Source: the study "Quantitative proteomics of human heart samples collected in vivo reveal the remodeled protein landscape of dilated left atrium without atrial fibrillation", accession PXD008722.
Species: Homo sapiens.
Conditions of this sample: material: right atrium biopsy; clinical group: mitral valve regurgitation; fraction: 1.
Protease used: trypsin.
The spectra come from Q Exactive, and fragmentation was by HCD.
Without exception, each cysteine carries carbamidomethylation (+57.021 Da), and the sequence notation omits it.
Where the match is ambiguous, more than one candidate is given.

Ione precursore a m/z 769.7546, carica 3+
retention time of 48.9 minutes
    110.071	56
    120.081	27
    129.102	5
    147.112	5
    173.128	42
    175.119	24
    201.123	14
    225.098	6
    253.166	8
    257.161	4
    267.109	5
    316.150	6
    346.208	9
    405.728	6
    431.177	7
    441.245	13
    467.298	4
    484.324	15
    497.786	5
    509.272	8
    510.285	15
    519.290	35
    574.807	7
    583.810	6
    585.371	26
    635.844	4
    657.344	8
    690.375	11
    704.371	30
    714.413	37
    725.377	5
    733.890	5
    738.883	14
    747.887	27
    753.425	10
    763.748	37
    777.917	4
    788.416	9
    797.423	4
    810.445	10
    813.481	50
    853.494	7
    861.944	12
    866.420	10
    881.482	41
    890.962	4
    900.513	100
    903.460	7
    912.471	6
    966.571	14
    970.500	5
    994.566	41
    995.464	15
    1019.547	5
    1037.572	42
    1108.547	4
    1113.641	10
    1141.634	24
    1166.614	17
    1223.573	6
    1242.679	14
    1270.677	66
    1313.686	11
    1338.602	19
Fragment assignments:
- 175.12: y1 +R
- 484.32: y4 +PLV
- 585.37: y5 +T
- 714.41: y6 +E
- 813.48: y7 +V
- 900.51: y8 +S
- 1037.57: y9 +H
- 519.29: y9^2
- 1166.61: y10 +E
- 583.81: y10^2
- 1313.69: y11 +F
- 657.34: y11^2
- 777.92: y14^2 +GAL
- 890.96: y16^2 +PE
- 753.43: b7
- 810.45: b8 +G
- 405.73: b8^2
- 881.48: b9 +A
- 441.25: b9^2
- 994.57: b10 +L
- 497.79: b10^2
- 1141.63: b11 +F
- 1270.68: b12 +E
- 635.84: b12^2
- 704.37: b13^2 +H
- 747.89: b14^2 +S
- 797.42: b15^2 +V
- 861.94: b16^2 +E
- 912.47: b17^2 +T
- 257.16: y2-NH3
- 467.30: y4-NH3
- 510.29: y9-H2O^2
- 574.81: y10-H2O^2
- 253.17: b2-NH3
- 738.88: b14-H2O^2
- 788.42: b15-H2O^2
- 903.46: b17-H2O^2
- 966.57: a10
- 1113.64: a11
- 1242.68: a12
- 763.75: p-H2O^3
- 225.10: internal HS
- 267.11: internal EH
- 110.07: imm H
- 120.08: imm F
Putative IDs:
1) LRVTGPEGALFEHSVETPLVR, 0.99
PTMs: none; Calculated mass: 2306.2383 Da; Mass error: +1.6 ppm; Explained intensity: 83%; Bonds covered: 13 of 20; Protein match: Gamma-sarcoglycan (SGCG, Q13326); Species: Homo sapiens; Neutral mass: 2306.242 Da; Order not fixed by the main ion series: L1-G5, P6-E7, P18-V20
Probable co-eluting peptide: SIDDLEDELYAQK, 2+, precursor 769.87. Ions: y1 147.11, b2 201.12, b3 316.15, y3 346.21, b4 431.18, y4 509.27, y7 866.42, y8 995.46, y9 1108.55, y10 1223.57, y11 1338.60